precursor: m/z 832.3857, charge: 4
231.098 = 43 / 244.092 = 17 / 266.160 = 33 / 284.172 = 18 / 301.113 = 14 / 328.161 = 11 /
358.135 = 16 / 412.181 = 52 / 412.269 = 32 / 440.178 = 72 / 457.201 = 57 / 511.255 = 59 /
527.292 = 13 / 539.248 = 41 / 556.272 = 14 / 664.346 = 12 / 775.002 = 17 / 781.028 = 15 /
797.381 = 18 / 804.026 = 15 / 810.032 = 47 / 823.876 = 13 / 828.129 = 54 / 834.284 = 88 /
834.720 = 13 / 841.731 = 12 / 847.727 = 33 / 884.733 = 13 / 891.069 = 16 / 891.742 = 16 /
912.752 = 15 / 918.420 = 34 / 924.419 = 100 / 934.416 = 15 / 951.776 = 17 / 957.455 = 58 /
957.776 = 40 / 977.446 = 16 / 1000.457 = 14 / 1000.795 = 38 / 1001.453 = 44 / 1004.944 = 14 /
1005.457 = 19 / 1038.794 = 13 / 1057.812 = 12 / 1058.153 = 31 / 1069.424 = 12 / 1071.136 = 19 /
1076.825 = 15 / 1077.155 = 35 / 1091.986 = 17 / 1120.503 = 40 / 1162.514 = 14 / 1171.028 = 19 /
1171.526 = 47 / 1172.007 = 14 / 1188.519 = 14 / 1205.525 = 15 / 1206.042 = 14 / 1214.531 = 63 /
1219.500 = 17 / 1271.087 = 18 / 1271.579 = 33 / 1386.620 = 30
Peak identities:
  284.172 y2
  412.269 y3
  527.292 y4
  664.346 y5
  511.255 y8(2+)
  1004.944 y17(2+)
  1091.986 y19(2+)
  1120.503 y20(2+)
  1171.028 y21(2+)
  781.028 y21(3+)
  1214.531 y22(2+)
  810.032 y22(3+)
  1271.087 y23(2+)
  847.727 y23(3+)
  924.419 y25(3+)
  957.455 y26(3+)
  1000.457 y27(3+)
  328.161 b4
  457.201 b5
  556.272 b6
  266.160 y2-H2O
  1162.514 y21-NH3(2+)
  1205.525 y22-H2O(2+)
  1206.042 y22-NH3(2+)
  440.178 b5-NH3
  539.248 b6-NH3
  828.129 precursor-NH3(4+)
  231.098 internal-TE
  244.092 internal-NE
  301.113 internal-GNE
  358.135 internal-GGNE
  1000.795 y27(3+) isotope
  1171.526 y21(2+) isotope
  1271.579 y23(2+) isotope
Plausible peptides:
- VGGNEVTELSTGSSGHDSSLFEDKNDHDKHK, 0.90
Modified residues: none | Elemental formula: C137H212N42O55 | Calculated monoisotopic mass: 3325.5083 Da | Precursor mass error: +1.6 ppm | Bonds covered: 14 of 30 | Measured neutral mass: 3325.514 Da

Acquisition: In terms of species, the sample is from Homo sapiens. Recorded for this sample: material: peripheral blood mononuclear cell nuclear extract; treatment: none (nuclear proteome); extract: nuclear extract, FASP digest; method: label-free, SAX fractionation; fraction: SAX pH 5. Proteins were proteolysed with trypsin. Spectra were acquired by HCD fragmentation.